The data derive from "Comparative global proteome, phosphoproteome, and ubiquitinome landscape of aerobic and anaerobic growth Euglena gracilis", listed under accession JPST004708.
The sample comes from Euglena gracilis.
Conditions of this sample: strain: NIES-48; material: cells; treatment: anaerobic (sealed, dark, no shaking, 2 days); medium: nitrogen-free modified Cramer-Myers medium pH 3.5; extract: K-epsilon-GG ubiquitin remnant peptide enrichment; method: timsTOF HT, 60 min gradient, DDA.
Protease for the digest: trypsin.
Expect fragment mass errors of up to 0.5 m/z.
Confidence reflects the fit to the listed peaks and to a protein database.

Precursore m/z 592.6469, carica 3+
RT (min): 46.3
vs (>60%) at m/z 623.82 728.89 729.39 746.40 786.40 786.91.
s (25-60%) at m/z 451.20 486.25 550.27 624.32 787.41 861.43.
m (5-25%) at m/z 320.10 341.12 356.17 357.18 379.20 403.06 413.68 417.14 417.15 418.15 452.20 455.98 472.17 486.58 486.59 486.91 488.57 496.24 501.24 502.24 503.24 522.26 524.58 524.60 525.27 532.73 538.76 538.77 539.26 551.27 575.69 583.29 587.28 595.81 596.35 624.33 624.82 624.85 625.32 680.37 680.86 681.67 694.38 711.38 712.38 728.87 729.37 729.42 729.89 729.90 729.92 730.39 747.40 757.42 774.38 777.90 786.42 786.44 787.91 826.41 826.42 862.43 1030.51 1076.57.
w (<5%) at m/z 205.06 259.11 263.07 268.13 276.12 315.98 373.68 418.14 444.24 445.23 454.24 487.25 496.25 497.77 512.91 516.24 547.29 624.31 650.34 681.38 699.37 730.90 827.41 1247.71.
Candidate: GFDPLGLSKDPVVFER (0.99)
Chemical formula: C82H126N20O24
Calculated mass: 1774.9254 Da
Precursor error: -3.7 ppm
Protein match: Chloroplast light-harvesting complex I protein Lhca1 (A4QPI5)
Residues whose order the peaks leave open: G1-F2, S8-K9, P11-V12, F14-R16
Ion assignments: b2 (205.06), b3 (320.10), b4 (417.15), y3 (451.20), y3 isotope (452.20), y8-H2O++ or y13+++ (486.25), y9++ (539.26), y4 (550.27), y4 isotope (551.27), b6 (587.28), y11++ (623.82), y12++ (680.86), y13++ (728.89), y6 (746.40), y6 isotope (747.40), y14-NH3++ or y14-H2O++ (777.90), y14++ (786.91), y7 (861.43), y7 isotope (862.43), b10 (1030.51), y9 (1076.57)